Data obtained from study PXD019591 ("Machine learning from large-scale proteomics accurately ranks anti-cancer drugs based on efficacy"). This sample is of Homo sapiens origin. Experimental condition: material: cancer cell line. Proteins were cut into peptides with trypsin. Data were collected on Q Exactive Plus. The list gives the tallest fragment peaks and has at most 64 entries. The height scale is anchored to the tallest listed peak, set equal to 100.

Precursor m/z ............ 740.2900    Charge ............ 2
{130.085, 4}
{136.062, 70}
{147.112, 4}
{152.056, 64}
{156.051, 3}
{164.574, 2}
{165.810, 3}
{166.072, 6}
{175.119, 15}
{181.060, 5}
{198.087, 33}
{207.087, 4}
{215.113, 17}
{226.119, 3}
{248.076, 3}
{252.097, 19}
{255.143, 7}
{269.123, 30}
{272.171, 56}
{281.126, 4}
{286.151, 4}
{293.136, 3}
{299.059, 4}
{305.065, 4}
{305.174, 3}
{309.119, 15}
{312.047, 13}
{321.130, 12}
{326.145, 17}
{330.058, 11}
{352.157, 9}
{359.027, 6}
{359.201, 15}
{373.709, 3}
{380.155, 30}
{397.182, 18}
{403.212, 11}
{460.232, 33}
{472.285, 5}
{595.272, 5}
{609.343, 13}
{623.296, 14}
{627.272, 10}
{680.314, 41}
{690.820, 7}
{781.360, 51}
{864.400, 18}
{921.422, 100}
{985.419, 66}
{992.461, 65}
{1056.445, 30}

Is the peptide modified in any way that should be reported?
Yes, the following: phosphorylation on S3 and oxidation on M7.

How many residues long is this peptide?
The peptide is 14 residues long.

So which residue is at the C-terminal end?
Arginine, symbol R.

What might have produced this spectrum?
GAS(+79.97)QAGM(+15.99)TGYGMPR
Assignment confidence: firm, 99%

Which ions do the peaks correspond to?
175.119 y1; 272.171 y2; 403.212 y3; 460.232 y4; 623.296 y5; 680.314 y6; 781.360 y7; 985.419 y9; 1056.445 y10; 255.143 y2-NH3; 864.400 y8-CH4SO; 921.422 y9-CH4SO; 992.461 y10-CH4SO; 627.272 y12-H3PO4++; 198.087 b3-H3PO4; 326.145 b4-H3PO4; 397.182 b5-H3PO4